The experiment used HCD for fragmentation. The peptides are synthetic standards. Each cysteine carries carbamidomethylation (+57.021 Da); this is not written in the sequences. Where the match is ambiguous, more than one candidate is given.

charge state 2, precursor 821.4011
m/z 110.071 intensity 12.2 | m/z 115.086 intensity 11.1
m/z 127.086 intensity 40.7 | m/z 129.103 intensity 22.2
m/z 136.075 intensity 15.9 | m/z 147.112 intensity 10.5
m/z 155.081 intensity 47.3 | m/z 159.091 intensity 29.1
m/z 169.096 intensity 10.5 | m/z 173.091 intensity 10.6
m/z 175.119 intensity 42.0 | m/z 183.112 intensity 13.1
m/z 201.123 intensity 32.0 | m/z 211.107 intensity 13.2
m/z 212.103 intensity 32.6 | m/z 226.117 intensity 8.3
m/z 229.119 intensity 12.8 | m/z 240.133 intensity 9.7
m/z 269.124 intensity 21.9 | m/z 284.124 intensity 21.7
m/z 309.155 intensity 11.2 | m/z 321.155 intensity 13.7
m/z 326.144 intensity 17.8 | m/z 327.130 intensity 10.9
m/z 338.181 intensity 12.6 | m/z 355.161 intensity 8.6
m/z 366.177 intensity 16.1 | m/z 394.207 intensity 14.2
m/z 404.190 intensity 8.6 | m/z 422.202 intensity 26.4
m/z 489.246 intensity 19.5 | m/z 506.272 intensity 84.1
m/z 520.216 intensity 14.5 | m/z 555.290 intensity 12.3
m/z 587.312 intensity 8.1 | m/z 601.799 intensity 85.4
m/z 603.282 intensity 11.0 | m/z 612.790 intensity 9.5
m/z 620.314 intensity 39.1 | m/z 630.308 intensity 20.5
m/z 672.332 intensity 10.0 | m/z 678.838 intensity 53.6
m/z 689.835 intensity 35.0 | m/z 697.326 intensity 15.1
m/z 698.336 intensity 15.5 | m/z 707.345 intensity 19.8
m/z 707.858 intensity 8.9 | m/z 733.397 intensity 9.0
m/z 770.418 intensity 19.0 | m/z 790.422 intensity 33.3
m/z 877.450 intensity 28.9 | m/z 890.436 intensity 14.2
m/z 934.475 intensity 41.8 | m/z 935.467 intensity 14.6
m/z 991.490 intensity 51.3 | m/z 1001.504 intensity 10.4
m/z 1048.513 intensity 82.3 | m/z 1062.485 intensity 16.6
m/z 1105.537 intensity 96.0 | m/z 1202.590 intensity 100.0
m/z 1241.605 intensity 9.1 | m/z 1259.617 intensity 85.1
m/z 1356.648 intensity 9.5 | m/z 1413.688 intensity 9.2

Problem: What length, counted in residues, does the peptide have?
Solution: Its length is 18 residues.

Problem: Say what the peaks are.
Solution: y1 at 175.12; y2 at 338.18; y4 at 506.27; y5 at 620.31; y6 at 733.40; y7 at 790.42; y8 at 877.45; y9 at 934.48; y10 at 991.49; y11 at 1048.51; y12 at 1105.54; y13 at 1202.59; y13++ at 601.80; y14 at 1259.62; y14++ at 630.31; y15 at 1356.65; y15++ at 678.84; y16 at 1413.69; y16++ at 707.35; b2 at 229.12; y2-NH3 at 321.16; y4-NH3 at 489.25; y5-NH3 at 603.28; y14-H2O at 1241.61; y16-H2O++ at 698.34; b2-H2O at 211.11; b5-H2O at 422.20; a2 at 201.12; int GP-CO at 127.09; int GP at 155.08; int PA at 169.10; int NP at 212.10; int GPGG at 269.12; int GPGP at 309.16; int PGGGG at 326.14; int PGPGG at 366.18; imm Y at 136.08

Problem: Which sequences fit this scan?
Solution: EVGPGPGGGGSGINPAYR
Probability: 99%

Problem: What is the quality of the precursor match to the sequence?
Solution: The error is -1.8 ppm relative to the theoretical m/z of 821.4026.

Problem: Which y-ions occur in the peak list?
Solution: y1, y2, y4, y5, y6, y7, y8, y9, y10, y11, y12, y13, y14, y15 and y16.